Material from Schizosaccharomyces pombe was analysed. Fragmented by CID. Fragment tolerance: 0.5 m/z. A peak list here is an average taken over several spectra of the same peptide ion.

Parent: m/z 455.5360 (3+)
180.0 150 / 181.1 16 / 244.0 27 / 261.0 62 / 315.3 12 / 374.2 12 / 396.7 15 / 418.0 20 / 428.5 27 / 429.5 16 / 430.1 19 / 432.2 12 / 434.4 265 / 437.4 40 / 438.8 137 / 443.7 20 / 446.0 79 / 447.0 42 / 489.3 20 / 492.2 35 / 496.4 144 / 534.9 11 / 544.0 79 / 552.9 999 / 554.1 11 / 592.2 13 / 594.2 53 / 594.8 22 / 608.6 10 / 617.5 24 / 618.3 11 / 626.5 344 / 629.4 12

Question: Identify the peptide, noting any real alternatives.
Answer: IM[Oxidation]IDC[Carbamidomethyl]SHGNSSK
Match probability: 99%
Other candidates: none close

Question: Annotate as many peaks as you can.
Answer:
mz,ion
261.0,b2
437.4,b7(2+)
438.8,y8(2+)
492.2,y5
496.4,y9(2+)
552.9,y10(2+)
626.5,y11(2+)

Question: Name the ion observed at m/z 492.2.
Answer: m/z 492.2 = y5; the last 5 residues (GNSSK), charge 1+.